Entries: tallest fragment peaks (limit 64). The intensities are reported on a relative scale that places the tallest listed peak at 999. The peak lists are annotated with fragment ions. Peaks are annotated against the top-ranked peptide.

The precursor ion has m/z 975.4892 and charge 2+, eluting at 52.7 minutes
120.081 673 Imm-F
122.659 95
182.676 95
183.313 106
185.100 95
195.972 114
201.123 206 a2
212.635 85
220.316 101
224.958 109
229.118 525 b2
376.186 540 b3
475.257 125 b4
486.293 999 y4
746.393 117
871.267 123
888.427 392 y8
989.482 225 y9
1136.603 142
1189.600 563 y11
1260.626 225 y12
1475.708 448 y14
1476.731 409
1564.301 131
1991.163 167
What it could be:
1) DLFVSQASLTGESEPIEK 0.90
Formula: C85H136N20O32
Error: +0.5 ppm
Measured neutral mass: 1948.964 Da
Order taken from the database: D1-L2, S5-Q6, S8-L9, G11-E14, P15-K18

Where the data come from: Sample from Clostridioides difficile 630. Sample details: strain: 630Δerm; genotype: wild type; material: cells; medium: brain heart infusion; treatment: none (control, before nisin); time: 0 min; extract: membrane fraction; method: Q Exactive, top10 DDA. The peptides result from digestion with trypsin. Tandem mass spectra were obtained by HCD.